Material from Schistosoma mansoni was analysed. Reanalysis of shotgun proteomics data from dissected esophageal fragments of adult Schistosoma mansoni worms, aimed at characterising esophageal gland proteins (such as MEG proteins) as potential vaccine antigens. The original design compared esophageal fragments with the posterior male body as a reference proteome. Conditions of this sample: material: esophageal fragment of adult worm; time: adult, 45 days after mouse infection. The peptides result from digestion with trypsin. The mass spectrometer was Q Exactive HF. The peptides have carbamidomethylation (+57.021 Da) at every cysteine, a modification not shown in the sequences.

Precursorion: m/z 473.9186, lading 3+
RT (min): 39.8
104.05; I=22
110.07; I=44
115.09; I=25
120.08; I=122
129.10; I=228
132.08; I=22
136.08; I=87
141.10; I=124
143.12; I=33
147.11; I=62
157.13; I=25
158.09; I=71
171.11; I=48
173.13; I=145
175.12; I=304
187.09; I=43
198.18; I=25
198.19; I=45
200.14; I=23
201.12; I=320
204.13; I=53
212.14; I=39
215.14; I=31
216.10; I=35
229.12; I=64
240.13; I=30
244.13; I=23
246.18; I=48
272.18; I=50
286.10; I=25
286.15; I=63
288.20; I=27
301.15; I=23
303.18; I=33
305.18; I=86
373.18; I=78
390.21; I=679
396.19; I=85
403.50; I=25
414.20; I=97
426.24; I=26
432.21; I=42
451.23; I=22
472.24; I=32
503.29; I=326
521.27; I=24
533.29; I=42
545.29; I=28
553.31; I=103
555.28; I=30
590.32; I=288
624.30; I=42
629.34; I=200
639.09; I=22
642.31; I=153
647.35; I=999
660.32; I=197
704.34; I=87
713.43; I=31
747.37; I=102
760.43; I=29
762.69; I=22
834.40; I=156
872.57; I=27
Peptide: DIKDTSLGSLSQR
Certainty: 99%
Modified residues: none; Matched intensity: 63%; Observed mass: 1418.734 Da
Fragment assignments: 143.12 LG-CO internal, 158.09 y1-NH3, 171.11 LG internal, 175.12 y1, 201.12 a2, 216.10 SQ internal, 229.12 b2, 244.13 KD internal, 286.15 y2-NH3, 303.18 y2, 373.18 y3-NH3, 390.21 y3, 432.21 KDTS internal, 472.24 b4, 503.29 y4, 555.28 b5-H2O, 590.32 y5, 629.34 y6-H2O, 642.31 b6-H2O, 647.35 y6, 660.32 b6, 760.43 y7